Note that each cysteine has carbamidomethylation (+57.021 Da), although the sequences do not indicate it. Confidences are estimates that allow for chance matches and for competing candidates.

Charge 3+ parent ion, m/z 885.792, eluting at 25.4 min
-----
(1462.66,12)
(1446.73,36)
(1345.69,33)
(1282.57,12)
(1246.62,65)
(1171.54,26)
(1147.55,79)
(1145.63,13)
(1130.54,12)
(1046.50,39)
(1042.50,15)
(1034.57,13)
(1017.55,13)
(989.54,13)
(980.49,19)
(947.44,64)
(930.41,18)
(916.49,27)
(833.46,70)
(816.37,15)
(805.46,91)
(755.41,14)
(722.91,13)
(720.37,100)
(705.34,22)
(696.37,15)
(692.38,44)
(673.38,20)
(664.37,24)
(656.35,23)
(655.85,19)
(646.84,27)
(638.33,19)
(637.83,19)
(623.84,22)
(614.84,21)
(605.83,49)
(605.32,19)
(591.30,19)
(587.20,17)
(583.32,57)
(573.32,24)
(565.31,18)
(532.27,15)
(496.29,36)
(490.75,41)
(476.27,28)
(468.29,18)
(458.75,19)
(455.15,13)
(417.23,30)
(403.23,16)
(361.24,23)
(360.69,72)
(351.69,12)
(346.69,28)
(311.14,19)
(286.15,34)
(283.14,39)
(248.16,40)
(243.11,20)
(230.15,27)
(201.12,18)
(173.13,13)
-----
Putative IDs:
- REPISHIM[Oxidation]TKTVVTVNQNDDLTK	0.99
Mods: oxidation on M8; Chemical formula: C112H191N33O39S; Bonds covered: 17 of 22; Neutral mass: 2654.354 Da; Stretches of unproven order: R1-E2, P3-I4, T9-K10, N16-Q17, T22-K23
Fragment annotation:
  248.16 y2 +TK
  361.24 y3 +L
  476.27 y4 +D
  591.30 y5 +D
  705.34 y6 +N
  947.44 y8 +NQ
  1046.50 y9 +V
  1147.55 y10 +T
  1246.62 y11 +V
  1345.69 y12 +V
  1446.73 y13 +T
  286.15 b2 +RE
  496.29 b4 +PI
  583.32 b5 +S
  720.37 b6 +H
  360.69 b6^2+
  833.46 b7 +I
  417.23 b7^2+
  980.49 b8 +M[Oxidation]
  490.75 b8^2+
  605.32 b10^2+ +TK
  655.85 b11^2+ +T
  230.15 y2-H2O
  816.37 y7-NH3
  930.41 y8-NH3
  1130.54 y10-NH3
  565.31 b5-H2O
  351.69 b6-H2O^2+
  916.49 b8-CH4SO
  1017.55 b9-CH4SO
  532.27 b9-H2O^2+
  1145.63 b10-CH4SO
  646.84 b11-H2O^2+
  696.37 b12-H2O^2+
  468.29 a4
  692.38 a6
  805.46 a7
  173.13 internal IS-CO
  201.12 internal IS
  243.11 internal NQ
  656.35 b11^2+ isotope

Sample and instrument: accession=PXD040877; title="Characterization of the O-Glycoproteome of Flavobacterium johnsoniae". Derived from Flavobacterium johnsoniae UW101. Recorded for this sample: strain: UW101; material: soluble fraction; extract: SDS-PAGE gel bands, trypsin digest. The protein sample was treated with trypsin for digestion. The instrument in this experiment was Orbitrap Fusion Lumos.